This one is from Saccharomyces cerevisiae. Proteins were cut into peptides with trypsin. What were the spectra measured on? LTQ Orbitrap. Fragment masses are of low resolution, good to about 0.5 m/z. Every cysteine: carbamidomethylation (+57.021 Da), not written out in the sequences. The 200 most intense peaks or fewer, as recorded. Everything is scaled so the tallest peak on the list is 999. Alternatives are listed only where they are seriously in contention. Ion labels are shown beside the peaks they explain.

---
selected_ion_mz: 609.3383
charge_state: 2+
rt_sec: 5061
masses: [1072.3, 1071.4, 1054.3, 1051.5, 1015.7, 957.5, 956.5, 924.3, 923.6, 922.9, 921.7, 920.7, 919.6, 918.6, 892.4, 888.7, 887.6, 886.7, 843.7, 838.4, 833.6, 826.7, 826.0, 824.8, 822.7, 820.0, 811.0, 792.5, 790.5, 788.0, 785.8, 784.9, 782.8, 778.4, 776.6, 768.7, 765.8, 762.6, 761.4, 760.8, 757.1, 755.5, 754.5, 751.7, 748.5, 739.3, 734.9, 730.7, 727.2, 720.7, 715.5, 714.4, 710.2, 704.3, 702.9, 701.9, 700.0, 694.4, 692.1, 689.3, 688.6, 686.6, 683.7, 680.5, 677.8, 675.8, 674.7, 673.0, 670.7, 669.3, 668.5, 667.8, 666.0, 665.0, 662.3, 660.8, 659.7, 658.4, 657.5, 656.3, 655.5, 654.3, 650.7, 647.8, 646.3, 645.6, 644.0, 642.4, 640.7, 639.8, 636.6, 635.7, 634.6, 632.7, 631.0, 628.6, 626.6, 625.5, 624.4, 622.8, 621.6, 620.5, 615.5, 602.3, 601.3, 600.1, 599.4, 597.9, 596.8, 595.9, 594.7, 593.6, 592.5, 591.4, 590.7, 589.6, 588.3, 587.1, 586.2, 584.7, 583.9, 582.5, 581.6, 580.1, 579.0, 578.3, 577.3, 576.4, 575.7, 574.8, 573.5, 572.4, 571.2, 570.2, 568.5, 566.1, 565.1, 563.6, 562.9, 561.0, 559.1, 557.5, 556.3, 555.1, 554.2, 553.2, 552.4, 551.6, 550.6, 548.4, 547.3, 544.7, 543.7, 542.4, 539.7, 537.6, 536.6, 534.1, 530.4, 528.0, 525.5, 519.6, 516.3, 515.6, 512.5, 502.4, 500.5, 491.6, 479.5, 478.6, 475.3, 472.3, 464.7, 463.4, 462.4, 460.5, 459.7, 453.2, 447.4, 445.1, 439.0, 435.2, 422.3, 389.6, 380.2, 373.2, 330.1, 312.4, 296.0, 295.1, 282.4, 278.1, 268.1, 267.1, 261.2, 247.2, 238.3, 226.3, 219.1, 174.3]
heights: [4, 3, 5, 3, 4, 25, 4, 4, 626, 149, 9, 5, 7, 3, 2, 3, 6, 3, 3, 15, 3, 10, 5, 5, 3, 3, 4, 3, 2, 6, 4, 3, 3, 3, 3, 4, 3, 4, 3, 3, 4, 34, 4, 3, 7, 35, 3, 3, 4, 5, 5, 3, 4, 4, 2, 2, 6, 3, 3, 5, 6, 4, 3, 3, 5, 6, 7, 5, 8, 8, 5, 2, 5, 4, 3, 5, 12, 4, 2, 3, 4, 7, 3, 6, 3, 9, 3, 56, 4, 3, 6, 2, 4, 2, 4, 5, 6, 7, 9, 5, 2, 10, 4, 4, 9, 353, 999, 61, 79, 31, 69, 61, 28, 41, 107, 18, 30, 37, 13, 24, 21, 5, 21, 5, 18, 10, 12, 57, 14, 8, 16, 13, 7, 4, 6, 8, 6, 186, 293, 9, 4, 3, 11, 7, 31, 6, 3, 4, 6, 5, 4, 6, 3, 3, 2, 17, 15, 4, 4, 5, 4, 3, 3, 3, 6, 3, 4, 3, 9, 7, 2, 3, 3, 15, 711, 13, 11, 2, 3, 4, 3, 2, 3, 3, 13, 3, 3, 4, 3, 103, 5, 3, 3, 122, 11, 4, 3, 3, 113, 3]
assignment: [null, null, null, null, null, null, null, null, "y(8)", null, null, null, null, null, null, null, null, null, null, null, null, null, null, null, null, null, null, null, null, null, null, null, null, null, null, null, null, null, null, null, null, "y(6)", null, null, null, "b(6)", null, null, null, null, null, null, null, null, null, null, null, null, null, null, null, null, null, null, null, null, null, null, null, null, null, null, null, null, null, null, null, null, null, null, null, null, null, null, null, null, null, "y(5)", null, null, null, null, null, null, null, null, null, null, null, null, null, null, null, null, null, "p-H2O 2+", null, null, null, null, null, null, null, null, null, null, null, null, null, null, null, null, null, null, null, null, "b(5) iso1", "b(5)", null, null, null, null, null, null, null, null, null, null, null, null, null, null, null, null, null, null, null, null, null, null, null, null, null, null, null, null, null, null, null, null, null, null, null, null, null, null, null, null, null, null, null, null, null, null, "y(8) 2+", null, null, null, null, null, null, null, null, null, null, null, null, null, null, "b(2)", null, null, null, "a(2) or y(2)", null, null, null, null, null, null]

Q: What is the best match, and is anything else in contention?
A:
  YMPAIYVLNK(+6) [very strong]